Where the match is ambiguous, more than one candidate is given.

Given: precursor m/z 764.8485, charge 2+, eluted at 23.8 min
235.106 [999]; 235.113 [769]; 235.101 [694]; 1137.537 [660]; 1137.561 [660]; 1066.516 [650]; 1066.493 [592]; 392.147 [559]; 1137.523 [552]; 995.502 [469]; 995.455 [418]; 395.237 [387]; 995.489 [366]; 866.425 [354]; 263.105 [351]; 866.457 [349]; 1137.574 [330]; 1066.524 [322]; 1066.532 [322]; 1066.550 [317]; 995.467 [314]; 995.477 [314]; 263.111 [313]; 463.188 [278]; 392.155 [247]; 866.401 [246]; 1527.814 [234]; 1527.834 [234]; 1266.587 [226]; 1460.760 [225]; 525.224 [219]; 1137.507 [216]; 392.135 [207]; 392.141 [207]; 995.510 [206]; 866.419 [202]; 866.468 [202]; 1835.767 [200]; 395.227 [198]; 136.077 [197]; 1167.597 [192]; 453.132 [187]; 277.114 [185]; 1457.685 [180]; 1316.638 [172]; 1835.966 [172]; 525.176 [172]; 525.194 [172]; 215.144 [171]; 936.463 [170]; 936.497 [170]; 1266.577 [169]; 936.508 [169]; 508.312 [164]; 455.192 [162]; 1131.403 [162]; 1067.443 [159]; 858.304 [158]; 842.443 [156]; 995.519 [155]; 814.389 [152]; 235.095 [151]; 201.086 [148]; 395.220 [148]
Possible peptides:
- DFEAAEDNELTFK, 99%
Precursor error: +6.2 ppm
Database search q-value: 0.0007
Protein's organism: Homo sapiens
Observed mass: 1527.682 Da
Order taken from the database: D1-F2, D7-E9, T11-K13
Assignments: y(3) +TFK at 395.227, y(4) +L at 508.312, y(7) +DNE at 866.425, y(8) +E at 995.467, y(9) +A at 1066.516, y(10) +A at 1137.537, y(11) +E at 1266.587, b(2) +DF at 263.105, b(3) +E at 392.147, b(4) +A at 463.188, a(2) at 235.106

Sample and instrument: Species: Homo sapiens. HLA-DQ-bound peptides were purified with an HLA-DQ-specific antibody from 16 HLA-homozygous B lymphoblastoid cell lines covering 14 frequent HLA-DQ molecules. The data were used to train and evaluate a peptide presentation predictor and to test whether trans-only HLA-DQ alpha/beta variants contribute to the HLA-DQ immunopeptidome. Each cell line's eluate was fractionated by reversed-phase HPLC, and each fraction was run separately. The sample: run type: fraction series; strain: IHW09063; material: HLA-homozygous B lymphoblastoid cells; medium: RPMI with 15% fetal bovine serum and sodium pyruvate; extract: HLA-DQ-bound peptides (SPVL3 antibody affinity eluate); fraction: RP-HPLC fraction 21. Measurement was carried out with no protease digestion. Instrument of acquisition: TripleTOF 5600.